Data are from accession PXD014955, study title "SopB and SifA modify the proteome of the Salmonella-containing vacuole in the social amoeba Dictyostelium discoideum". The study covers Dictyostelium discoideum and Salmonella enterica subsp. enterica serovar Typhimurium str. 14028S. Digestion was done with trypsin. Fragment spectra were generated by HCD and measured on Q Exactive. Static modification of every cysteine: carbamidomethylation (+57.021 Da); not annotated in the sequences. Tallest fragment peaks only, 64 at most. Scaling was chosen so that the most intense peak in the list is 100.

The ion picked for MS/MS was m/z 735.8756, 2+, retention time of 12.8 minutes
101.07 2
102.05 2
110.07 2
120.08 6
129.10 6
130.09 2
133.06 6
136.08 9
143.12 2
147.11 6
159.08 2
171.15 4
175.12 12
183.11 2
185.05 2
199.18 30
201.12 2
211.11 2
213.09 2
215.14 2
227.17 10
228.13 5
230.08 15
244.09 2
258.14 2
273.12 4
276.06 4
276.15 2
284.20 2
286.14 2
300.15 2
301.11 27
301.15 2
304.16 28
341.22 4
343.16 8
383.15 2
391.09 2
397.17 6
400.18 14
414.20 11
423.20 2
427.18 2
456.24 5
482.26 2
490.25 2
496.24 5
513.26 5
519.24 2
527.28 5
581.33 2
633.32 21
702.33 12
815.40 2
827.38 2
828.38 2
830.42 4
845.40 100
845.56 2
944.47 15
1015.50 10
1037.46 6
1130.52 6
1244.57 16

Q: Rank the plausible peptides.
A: LINDAVPDTIDER, probability 99%

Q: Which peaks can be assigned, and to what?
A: imm. E = 102.05; y1 = 175.12; a2 = 199.18; internal PD = 213.09; internal TI = 215.14; b2 = 227.17; internal IN = 228.13; internal ND = 230.08; internal DAV = 286.14; internal NDA = 301.11; y2 = 304.16; b3 = 341.22; internal IND = 343.16; internal NDAV = 400.18; y7-H2O^2 = 414.20; y7^2 = 423.20; b4 = 456.24; b5 = 527.28; y5 = 633.32; y7-H2O = 827.38; y7-NH3 = 828.38; y7 = 845.40; y8 = 944.47; y9 = 1015.50; y10 = 1130.52; y11 = 1244.57

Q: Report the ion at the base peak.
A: The peak at m/z 845.40 belongs to y7, i.e. the last 7 residues (PDTIDER), charge 1+.

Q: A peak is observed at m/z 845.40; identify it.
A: m/z 845.40, ion y7, the last 7 residues (PDTIDER), charge 1+.

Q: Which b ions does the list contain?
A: b2, b3, b4 and b5.